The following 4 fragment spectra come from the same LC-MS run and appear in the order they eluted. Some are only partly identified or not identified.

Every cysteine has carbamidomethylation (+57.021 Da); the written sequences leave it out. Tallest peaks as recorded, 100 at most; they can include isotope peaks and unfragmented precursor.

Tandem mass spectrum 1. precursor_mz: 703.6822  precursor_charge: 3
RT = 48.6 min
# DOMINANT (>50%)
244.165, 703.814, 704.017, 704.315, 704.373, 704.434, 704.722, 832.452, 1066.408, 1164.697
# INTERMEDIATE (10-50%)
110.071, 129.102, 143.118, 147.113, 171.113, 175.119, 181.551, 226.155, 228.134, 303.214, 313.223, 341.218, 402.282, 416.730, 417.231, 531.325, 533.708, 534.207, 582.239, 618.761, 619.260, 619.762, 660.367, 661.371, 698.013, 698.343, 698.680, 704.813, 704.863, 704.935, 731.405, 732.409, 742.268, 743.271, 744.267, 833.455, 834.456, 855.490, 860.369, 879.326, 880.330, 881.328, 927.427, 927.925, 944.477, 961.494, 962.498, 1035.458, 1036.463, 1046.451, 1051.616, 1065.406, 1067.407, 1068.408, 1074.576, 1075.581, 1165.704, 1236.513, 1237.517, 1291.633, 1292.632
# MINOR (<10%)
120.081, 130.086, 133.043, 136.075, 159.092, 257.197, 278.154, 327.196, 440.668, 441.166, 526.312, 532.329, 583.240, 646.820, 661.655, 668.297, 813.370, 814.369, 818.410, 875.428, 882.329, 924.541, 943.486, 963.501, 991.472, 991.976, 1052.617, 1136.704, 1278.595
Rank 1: no reliable match
Neutral mass: 2108.025 Da

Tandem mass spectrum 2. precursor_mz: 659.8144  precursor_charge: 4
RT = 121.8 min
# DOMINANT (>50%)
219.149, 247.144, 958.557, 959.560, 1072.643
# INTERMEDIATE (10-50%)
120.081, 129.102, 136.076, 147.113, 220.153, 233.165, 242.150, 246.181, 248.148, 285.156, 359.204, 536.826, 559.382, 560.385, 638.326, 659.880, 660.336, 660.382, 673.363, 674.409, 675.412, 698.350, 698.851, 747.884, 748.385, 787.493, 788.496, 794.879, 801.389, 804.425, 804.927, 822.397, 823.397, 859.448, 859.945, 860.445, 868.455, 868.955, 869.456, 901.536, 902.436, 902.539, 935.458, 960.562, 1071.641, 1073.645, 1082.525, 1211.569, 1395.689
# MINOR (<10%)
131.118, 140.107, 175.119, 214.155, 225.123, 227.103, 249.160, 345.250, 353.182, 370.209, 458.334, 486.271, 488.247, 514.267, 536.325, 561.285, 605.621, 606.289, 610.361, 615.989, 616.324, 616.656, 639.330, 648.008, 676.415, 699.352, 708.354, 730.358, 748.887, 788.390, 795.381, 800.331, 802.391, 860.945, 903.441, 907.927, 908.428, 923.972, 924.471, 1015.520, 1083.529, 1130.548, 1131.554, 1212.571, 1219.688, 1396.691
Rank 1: KPGMFFNPEESELDLTYGN[+0.9840]RYK
Posterior probability: 99%
Other possibilities: n/a
Molecular formula: C119H174N28O38S; Monoisotopic mass: 2635.2265 Da; Precursor mass error: +0.8 ppm; Intensity explained: 16%; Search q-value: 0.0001; Neutral mass: 2635.228 Da
Annotated peaks: 120.081 imm. F | 822.397 b7 | 801.389 y6 | 638.326 y5 | 902.436 y7 | 136.076 imm. Y | 823.397 b7+i | 129.102 y1-H2O | 147.113 y1 | 794.879 y13²⁺ | 708.354 b6 | 908.428 y15²⁺+i | 561.285 b5 | 907.927 y15²⁺ | 795.381 y13²⁺+i | 802.391 y6+i | 1130.548 y9 | 903.441 y7+i | 730.358 y12²⁺ | 1015.520 y8 | 639.330 y5+i | 1131.554 y9+i | 605.621 y15³⁺

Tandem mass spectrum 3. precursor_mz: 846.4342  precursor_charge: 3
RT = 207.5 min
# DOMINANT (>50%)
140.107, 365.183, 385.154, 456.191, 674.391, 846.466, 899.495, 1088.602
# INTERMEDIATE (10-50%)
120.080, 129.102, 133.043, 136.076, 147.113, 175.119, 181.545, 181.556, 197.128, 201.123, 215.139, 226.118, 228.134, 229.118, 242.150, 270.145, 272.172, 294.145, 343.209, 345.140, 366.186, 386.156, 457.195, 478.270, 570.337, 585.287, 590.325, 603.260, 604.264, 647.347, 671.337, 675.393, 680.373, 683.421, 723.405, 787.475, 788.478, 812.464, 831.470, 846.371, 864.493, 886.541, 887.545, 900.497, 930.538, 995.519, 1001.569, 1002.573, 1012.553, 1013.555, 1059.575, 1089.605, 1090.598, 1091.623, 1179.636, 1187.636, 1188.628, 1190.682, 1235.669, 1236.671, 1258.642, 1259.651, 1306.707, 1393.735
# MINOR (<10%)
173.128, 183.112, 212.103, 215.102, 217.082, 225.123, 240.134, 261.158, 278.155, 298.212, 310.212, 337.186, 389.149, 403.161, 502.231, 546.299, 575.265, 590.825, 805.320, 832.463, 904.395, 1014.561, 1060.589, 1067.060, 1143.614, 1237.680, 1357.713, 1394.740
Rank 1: CVELADLMTQNAVNLAIK[+56.0262]YASR via the M+1 peak
Posterior probability: 40%
Other possibilities: other (prob. 60%)
Neutral mass: 2536.281 Da (M+1 peak)
Annotated peaks: 133.043 a1 | 136.076 imm. Y | 175.119 y1 | 1091.623 y9 | 680.373 y5 | 1190.682 y10 | 864.493 y7 | 1179.636 y21-H2O²⁺ | 502.231 b4 | 389.149 b3

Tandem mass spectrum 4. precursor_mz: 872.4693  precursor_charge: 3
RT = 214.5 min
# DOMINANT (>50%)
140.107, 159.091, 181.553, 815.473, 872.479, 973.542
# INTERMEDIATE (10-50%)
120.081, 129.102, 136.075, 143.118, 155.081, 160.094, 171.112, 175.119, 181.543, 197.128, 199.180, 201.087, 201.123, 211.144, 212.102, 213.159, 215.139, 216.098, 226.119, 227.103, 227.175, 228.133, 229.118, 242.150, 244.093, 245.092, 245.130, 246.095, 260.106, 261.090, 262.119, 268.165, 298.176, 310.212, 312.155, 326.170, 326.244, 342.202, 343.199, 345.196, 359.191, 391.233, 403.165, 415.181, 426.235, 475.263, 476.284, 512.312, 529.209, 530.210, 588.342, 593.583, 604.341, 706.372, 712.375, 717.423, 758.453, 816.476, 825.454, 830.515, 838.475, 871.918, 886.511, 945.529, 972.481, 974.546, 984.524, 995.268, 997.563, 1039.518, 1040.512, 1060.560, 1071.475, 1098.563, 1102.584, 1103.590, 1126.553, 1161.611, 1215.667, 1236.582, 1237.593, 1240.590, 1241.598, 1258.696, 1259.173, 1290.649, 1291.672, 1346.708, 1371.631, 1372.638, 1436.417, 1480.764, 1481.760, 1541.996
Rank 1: AAMEPIVISAK[+56.0262]TMLESAGGLIQTAR via the M+1 peak
Posterior probability: 90%
Other possibilities: n/a
Molecular formula: C113H196N30O36S2; Monoisotopic mass: 2613.3870 Da; Intensity explained: 27%; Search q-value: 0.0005; Neutral mass: 2614.386 Da (M+1 peak)
Annotated peaks: 815.473 y8 | 973.542 y10 | 816.476 y8+i | 1102.584 y11 | 175.119 y1 | 1215.667 y12 | 758.453 y7 | 475.263 y4 | 825.454 b8 | 974.546 y10+i | 712.375 b7 | 1103.590 y11+i | 310.212 int(PIV) | 886.511 y9 | 343.199 int(SAK[+56.0262]) | 326.244 int(IVI) | 588.342 y5 | 403.165 b4 | 228.133 int(GGL) | 1346.708 y13 | 216.098 int(SAG)

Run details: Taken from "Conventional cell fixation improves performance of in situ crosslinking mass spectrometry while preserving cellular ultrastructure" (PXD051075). The study's record names Escherichia coli and Homo sapiens. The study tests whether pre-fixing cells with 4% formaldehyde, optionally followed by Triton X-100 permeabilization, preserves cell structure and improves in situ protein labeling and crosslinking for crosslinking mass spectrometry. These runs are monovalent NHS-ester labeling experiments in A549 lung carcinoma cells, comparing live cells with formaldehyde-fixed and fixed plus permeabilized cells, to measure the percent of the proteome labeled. Sample details: strain: A549; material: cells; treatment: no fixation; dose: 1 mM labeling reagent; time: 30 min labeling; medium: Ham's F-12K with 10% FBS. Enzyme: trypsin. Run on Orbitrap Eclipse, fragmented with HCD.